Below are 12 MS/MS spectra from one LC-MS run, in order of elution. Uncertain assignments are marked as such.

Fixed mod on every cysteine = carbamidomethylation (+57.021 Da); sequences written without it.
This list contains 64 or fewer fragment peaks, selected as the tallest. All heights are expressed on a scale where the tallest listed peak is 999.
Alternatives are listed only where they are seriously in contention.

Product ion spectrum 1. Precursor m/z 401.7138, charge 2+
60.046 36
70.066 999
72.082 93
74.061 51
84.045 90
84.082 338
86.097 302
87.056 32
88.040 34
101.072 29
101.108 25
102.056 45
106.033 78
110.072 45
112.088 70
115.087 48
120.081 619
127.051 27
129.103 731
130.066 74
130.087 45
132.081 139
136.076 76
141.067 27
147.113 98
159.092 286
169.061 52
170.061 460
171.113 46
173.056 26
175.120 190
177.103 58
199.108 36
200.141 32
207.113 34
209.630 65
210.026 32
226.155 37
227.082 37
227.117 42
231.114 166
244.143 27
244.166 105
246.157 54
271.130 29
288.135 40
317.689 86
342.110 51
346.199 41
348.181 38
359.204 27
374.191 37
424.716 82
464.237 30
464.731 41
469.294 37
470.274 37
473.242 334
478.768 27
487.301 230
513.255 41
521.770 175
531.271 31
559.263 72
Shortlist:
* [-17.0265]-QGFSRPK [99%]
Fragment annotation: 70.066 immonium P | 129.103 y1-H2O+ | 120.081 immonium F | 84.082 immonium K-NH3 | 487.301 y4+ | 244.166 y2+ | 147.113 y1+ | 84.045 a1+ | 317.689 y5++ | 559.263 b5+ | 112.088 immonium R-NH3 | 169.061 b2+ | 130.087 y1-NH3+ | 346.199 y6++ | 288.135 a3+ | 469.294 y4-H2O+ | 226.155 y2-H2O+ | 470.274 y4-NH3+ | 60.046 immonium S | 531.271 a5+ | 271.130 b5-H2O++ | 101.072 immonium Q | 141.067 a2+ | 101.108 immonium K

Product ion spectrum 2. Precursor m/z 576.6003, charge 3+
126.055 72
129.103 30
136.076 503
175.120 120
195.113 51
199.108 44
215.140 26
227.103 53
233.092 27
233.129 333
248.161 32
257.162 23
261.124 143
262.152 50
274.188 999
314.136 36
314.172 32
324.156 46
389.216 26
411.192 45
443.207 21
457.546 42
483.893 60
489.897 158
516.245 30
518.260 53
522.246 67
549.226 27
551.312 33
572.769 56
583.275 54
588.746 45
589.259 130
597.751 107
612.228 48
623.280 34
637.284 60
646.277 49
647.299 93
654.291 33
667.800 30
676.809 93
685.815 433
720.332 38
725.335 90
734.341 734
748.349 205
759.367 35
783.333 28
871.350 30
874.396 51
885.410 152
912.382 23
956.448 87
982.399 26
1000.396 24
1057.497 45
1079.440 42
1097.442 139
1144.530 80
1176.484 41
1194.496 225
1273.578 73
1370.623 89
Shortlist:
* YPPPESTAHTEEDVR [99%]
Fragment annotation: 274.188 y2+ | 734.341 y13++ | 136.076 immonium Y | 685.815 y12++ | 233.129 a2+ | 748.349 y6+ | 489.897 y13+++ | 885.410 y7+ | 261.124 b2+ | 175.120 y1+ | 647.299 y5+ | 676.809 y12-H2O++ | 725.335 y13-H2O++ | 1370.623 y12+ | 956.448 y8+ | 1144.530 y10+ | 1273.578 y11+ | 522.246 y14+++ | 637.284 y11++ | 572.769 y10++ | 583.275 int PPESTA | 227.103 int PE | 518.260 y4+ | 195.113 y3++ | 324.156 y5++ | 1057.497 y9+ | 411.192 int PPES | 199.108 int PE-CO | 457.546 y12+++ | 314.136 int PES | 623.280 int PESTAH | 389.216 y3+ | 257.162 y2-NH3+ | 443.207 y7++

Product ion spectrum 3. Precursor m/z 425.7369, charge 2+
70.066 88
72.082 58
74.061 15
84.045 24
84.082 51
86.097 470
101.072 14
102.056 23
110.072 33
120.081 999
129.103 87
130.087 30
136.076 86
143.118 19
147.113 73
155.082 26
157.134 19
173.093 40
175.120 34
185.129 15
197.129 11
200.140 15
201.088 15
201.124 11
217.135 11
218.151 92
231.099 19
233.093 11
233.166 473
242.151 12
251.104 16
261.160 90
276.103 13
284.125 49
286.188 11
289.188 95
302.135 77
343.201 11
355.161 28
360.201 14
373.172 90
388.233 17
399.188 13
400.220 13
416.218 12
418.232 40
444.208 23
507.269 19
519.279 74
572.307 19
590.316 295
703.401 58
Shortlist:
* FLATEAAK [99%]
Fragment annotation: 120.081 immonium F | 233.166 a2+ | 86.097 immonium L/I | 590.316 y6+ | 289.188 y3+ | 218.151 y2+ | 261.160 b2+ | 373.172 int ATEA | 129.103 y1-H2O+ | 302.135 int ATE | 519.279 y5+ | 147.113 y1+ | 703.401 y7+ | 84.082 immonium K-NH3 | 284.125 int ATE-H2O | 418.232 y4+ | 173.093 int AT | 130.087 y1-NH3+ | 155.082 int AT-H2O | 84.045 immonium E-H2O | 102.056 immonium E | 157.134 int LA-CO | 572.307 y6-H2O+ | 231.099 int TE | 200.140 y2-H2O+ | 74.061 immonium T | 185.129 int LA | 201.088 int EA | 400.220 y4-H2O+ | 343.201 y7-H2O++ | 201.124 y2-NH3+

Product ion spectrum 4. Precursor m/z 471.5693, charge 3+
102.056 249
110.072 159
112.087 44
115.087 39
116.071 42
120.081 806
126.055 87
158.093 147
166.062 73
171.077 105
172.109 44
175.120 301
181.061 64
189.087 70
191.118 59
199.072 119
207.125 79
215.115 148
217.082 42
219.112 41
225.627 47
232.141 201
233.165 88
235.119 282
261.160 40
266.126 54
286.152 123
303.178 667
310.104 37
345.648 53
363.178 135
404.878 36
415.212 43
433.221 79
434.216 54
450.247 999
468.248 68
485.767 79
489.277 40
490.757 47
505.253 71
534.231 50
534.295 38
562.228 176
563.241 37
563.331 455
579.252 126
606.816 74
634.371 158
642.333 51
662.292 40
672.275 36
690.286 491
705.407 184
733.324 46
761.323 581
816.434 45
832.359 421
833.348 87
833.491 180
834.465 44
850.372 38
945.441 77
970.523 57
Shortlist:
* ESEPHQAALFAGR [99%]
Fragment annotation: 450.247 y4+ | 120.081 immonium F | 303.178 y3+ | 761.323 b7-H2O+ | 690.286 b6-H2O+ | 563.331 y5+ | 832.359 b8-H2O+ | 175.120 y1+ | 235.119 int PH | 102.056 a1+ | 232.141 y2+ | 705.407 y7+ | 562.228 b5-H2O+ | 110.072 immonium H | 634.371 y6+ | 215.115 y2-NH3+ | 158.093 y1-NH3+ | 363.178 int PHQ | 286.152 y3-NH3+ | 199.072 b2-H2O+ | 233.165 int LF-CO | 833.348 b8-NH3+ | 433.221 y4-NH3+ | 207.125 int PH-CO | 485.767 y9++ | 945.441 b9-H2O+ | 505.253 int PHQAA | 189.087 a2+ | 191.118 int FA-CO | 970.523 y9+ | 434.216 int PHQA | 266.126 int HQ | 345.648 b6-H2O++ | 642.333 y12++ | 225.627 y4++ | 816.434 y8-NH3+ | 112.087 immonium R-NH3 | 217.082 b2+ | 219.112 int FA | 261.160 int LF | 850.372 b8+ | 534.295 y10++

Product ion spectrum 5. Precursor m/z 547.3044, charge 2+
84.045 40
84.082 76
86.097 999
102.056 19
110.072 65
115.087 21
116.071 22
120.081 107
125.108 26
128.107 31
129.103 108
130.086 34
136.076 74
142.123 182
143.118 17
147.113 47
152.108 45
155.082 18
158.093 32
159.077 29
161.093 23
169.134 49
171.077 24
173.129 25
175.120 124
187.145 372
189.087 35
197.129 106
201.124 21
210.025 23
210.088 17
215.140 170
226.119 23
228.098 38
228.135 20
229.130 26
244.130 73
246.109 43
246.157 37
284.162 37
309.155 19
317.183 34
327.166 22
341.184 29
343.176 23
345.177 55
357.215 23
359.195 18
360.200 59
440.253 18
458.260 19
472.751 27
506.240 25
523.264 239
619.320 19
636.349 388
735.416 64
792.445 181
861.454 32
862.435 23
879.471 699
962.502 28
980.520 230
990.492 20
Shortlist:
* ITSGVLYNAR [99%]
Fragment annotation: 86.097 immonium L/I | 879.471 y8+ | 636.349 y5+ | 187.145 a2+ | 523.264 y4+ | 980.520 y9+ | 792.445 y7+ | 215.140 b2+ | 175.120 y1+ | 197.129 b2-H2O+ | 136.076 immonium Y | 244.130 int SGV | 735.416 y6+ | 360.200 y3+ | 345.177 int TSGV | 246.109 int TSG | 228.098 int TSG-H2O | 246.157 y2+ | 284.162 b3-H2O+ | 189.087 int TS | 158.093 y1-NH3+ | 861.454 y8-H2O+ | 341.184 b4-H2O+ | 962.502 y9-H2O+ | 229.130 y2-NH3+ | 506.240 y4-NH3+ | 171.077 int TS-H2O | 161.093 int TS-CO | 343.176 y3-NH3+ | 357.215 int SGVL | 226.119 int SGV-H2O | 619.320 y5-NH3+ | 458.260 b5+ | 359.195 b4+ | 440.253 b5-H2O+

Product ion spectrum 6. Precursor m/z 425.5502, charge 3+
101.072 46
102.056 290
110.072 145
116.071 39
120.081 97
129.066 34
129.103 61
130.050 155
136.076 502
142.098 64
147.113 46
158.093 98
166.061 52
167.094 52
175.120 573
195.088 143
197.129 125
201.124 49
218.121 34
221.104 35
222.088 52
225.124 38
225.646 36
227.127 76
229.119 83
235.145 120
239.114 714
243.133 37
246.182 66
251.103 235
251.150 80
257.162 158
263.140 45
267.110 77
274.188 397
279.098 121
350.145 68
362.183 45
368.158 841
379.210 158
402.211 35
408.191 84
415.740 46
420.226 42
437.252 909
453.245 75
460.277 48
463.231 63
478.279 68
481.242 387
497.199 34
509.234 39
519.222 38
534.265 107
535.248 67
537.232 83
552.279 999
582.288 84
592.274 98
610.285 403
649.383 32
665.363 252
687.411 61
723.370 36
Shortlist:
* THELELDYVR [99%]
Fragment annotation: 552.279 y4+ | 437.252 y3+ | 368.158 b3+ | 239.114 b2+ | 175.120 y1+ | 136.076 immonium Y | 610.285 b5+ | 274.188 y2+ | 481.242 b4+ | 102.056 immonium E | 665.363 y5+ | 251.103 int DY-CO | 257.162 y2-NH3+ | 110.072 immonium H | 279.098 int DY | 235.145 int YV-CO | 534.265 y4-H2O+ | 158.093 y1-NH3+ | 592.274 b5-H2O+ | 582.288 a5+ | 229.119 int LD | 267.110 int HE | 453.245 a4+ | 350.145 b3-H2O+ | 535.248 y4-NH3+ | 463.231 b4-H2O+ | 201.124 int LD-CO | 263.140 int YV | 420.226 y3-NH3+ | 509.234 int HELE | 225.124 int EL-H2O | 243.133 int EL | 723.370 b6+ | 221.104 b2-H2O+

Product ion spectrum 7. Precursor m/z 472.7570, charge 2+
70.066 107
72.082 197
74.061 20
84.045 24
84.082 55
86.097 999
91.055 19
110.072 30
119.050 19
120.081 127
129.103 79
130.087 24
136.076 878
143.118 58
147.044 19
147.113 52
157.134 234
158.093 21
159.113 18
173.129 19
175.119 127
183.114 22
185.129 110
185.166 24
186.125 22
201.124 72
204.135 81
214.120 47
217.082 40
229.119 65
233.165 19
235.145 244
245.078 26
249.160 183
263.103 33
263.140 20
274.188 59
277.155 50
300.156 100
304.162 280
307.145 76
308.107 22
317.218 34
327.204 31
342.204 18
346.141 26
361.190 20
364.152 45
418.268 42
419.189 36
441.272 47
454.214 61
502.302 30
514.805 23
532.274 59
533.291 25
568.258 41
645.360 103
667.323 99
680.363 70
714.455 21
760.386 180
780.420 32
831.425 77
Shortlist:
* LADLLDER [99%]
Fragment annotation: 86.097 immonium L/I | 304.162 y2+ | 157.134 a2+ | 760.386 y6+ | 175.119 y1+ | 185.129 b2+ | 645.360 y5+ | 300.156 b3+ | 831.425 y7+ | 532.274 y4+ | 419.189 y3+ | 84.045 immonium E-H2O | 158.093 y1-NH3+ | 342.204 int DLL

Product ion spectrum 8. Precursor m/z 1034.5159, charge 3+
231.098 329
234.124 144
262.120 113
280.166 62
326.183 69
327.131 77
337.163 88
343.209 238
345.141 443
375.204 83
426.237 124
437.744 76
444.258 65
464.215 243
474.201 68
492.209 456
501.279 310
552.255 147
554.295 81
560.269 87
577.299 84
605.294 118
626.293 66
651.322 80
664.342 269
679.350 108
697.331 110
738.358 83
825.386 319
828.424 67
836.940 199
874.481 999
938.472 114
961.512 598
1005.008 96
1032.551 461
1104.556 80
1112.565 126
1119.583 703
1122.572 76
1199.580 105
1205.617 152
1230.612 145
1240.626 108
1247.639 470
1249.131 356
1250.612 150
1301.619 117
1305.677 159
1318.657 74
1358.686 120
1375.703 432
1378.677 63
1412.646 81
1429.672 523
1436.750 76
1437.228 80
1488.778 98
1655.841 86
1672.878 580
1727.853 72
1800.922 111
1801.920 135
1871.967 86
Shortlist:
* TENFISSVSQHAQPSIQQSASPLYGTPAR [99%]
Fragment annotation: 874.481 y8+ | 1119.583 y11+ | 961.512 y9+ | 1672.878 y16+ | 1429.672 b13+ | 1247.639 y12+ | 1032.551 y10+ | 492.209 b4+ | 345.141 b3+ | 1375.703 y13+ | 1249.131 y24++ | 231.098 b2+ | 501.279 y5+ | 664.342 y6+ | 464.215 a4+ | 343.209 y3+ | 836.940 y16++ | 1305.677 y25++ | 1205.617 y23++ | 1230.612 y12-NH3+ | 234.124 int NF-CO | 1801.920 y17+ isotope | 1112.565 y21++ | 426.237 int QPSI | 1358.686 y13-NH3+ | 605.294 b5+ | 1301.619 b12+ | 262.120 int NF | 1800.922 y17+ | 679.350 y13-H2O++ | 1240.626 y24-NH3++ | 1488.778 y14+ | 1005.008 y19++ | 337.163 int QHA | 1871.967 y18+ | 1655.841 y16-NH3+ | 577.299 a5+ | 375.204 int NFI | 1412.646 b13-NH3+ | 554.295 int PSIQQ | 327.131 b3-H2O+ | 437.744 y8++ | 326.183 y3-NH3+ | 474.201 b4-H2O+ | 828.424 y16-NH3++ | 444.258 y4+

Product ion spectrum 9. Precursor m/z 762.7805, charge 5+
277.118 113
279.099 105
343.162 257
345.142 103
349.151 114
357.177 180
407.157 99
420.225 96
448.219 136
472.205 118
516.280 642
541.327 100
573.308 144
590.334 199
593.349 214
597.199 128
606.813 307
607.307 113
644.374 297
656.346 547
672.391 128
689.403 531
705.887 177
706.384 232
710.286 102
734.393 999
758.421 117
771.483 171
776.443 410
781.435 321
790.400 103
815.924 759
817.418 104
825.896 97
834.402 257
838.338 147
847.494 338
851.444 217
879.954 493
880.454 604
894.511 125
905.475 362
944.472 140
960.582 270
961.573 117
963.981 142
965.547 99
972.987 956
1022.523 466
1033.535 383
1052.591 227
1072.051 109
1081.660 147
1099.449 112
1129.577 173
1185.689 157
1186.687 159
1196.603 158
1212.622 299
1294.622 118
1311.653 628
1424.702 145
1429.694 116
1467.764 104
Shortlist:
* KISFNVSEQYDIQDVVGEGAYGVVCSAIHKPSGQK [99%]
Fragment annotation: 734.393 y14++ | 972.987 y19++ | 815.924 y15++ | 516.280 y5+ | 880.454 y17++ isotope | 656.346 y12++ | 689.403 b6+ | 879.954 y17++ | 1022.523 y20++ | 1033.535 b9+ | 905.475 b8+ | 781.435 y7+ | 606.813 y11++ | 1212.622 y11+ | 644.374 y6+ | 834.402 b14++ | 343.162 int QDV | 706.384 y13++ isotope | 1052.591 y10+ | 851.444 y16++ | 590.334 b5+ | 357.177 int DIQ | 705.887 y13++ | 1129.577 y22++ | 1196.603 b10+ | 1424.702 b12+ | 573.308 b5-NH3+ | 963.981 y19-H2O++ | 944.472 y18++ | 448.219 int SFNV | 894.511 y8+ | 472.205 int DIQD | 758.421 b7-H2O+ | 349.151 int SFN | 1072.051 y21++ | 279.099 int YD | 1467.764 y14+ | 345.142 int SEQ | 407.157 int QYD | 965.547 y9+ | 825.896 b14-NH3++

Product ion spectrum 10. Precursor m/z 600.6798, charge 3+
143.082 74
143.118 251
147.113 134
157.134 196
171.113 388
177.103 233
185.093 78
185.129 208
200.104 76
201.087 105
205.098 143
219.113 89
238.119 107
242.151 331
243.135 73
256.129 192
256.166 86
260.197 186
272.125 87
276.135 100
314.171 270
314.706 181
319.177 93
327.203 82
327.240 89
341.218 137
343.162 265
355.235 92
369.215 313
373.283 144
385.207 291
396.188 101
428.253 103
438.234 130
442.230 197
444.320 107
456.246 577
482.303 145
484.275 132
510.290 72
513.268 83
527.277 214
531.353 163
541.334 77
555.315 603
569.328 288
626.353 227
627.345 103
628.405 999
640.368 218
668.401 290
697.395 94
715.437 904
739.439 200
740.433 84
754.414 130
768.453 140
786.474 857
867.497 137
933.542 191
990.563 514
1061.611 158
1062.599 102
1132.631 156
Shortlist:
* VAAIEAIAAGFASPSALLK [99%]
Fragment annotation: 628.405 y6+ | 715.437 y7+ | 786.474 y8+ | 555.315 b6+ | 990.563 y10+ | 171.113 b2+ | 242.151 b3+ | 369.215 int PSAL | 385.207 int AAIE | 668.401 b7+ | 314.171 int AIE | 343.162 int ASPS | 143.118 a2+ | 177.103 int GF-CO | 185.129 int AI | 739.439 b8+ | 157.134 int AI-CO | 256.129 int ASP | 933.542 y9+ | 260.197 y2+ | 314.706 y6++ | 531.353 y5+ | 1061.611 y11+ | 1132.631 y12+ | 482.303 int PSALL | 373.283 y3+ | 205.098 int GF | 867.497 b10+ | 147.113 y1+ | 484.275 b5+ | 444.320 y4+ | 238.119 int ASP-H2O | 201.087 int EA | 276.135 int AGF | 355.235 b4+ | 327.240 a4+ | 219.113 int FA | 272.125 int SPS | 256.166 int AAI | 327.203 int AIAA | 185.093 int SP | 200.104 int AAG | 143.082 int AA | 243.135 int IE

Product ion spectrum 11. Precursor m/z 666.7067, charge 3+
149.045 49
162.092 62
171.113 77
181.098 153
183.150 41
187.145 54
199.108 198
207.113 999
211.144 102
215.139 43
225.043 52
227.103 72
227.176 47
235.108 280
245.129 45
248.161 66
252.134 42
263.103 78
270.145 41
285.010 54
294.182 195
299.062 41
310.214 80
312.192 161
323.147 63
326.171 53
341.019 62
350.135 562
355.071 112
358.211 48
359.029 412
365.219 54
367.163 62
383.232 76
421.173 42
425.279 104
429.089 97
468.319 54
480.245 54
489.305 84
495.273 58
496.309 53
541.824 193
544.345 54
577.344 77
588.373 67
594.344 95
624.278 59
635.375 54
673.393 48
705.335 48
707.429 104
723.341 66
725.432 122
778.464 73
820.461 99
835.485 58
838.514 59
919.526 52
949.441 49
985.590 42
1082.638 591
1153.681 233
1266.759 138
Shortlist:
* SFDAPTILAPFLHVIQTK [99%]
Fragment annotation: 207.113 a2+ | 1082.638 y9+ | 350.135 b3+ | 235.108 b2+ | 1153.681 y10+ | 199.108 int PT | 294.182 int PTI-H2O | 541.824 y9++ | 312.192 int PTI | 181.098 int PT-H2O | 1266.759 y11+ | 725.432 y6+ | 707.429 int PFLHVI | 425.279 int PTIL | 594.344 int PFLHV | 489.305 y4+ | 263.103 int FD | 577.344 y10++ | 171.113 int PT-CO | 383.232 int APTI | 588.373 y5+ | 248.161 y2+ | 838.514 y7+ | 495.273 int PFLH | 187.145 int TI-CO | 358.211 y3-H2O+ | 227.176 int IL | 245.129 int PF | 215.139 int TI | 421.173 b4+ | 252.134 int APT-H2O | 985.590 y8+ | 270.145 int APT
Likely co-fragmented peptide: GHQVNSVPEVPLVIDSAVFEAAAIAK, 4+, precursor 666.11. Ions: 323.147 b3+ | 544.345 y6+ | 673.393 y7+ | 820.461 y8+ | 919.526 y9+

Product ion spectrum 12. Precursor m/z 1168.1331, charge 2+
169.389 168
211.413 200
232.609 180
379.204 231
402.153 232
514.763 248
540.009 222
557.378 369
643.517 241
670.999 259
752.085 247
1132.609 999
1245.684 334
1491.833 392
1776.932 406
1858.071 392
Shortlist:
* ATVSTVGDLFVLPYAEDIGLRV [60%]
Fragment annotation: 1132.609 y10+ | 1776.932 y16+ | 1491.833 y13+ | 557.378 y5+ | 1245.684 y11+

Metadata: Derived from Fusarium graminearum. Stress granule-enriched fraction separated by SDS-PAGE; bands excised and trypsin digested; EASY-nLC-1000 with PepMap C18, 90 min gradient; Q Exactive, positive mode, data-dependent top-10 HCD. The sample: extract: stress granule-enriched fraction. The proteins underwent trypsin digestion. MS used: Q Exactive.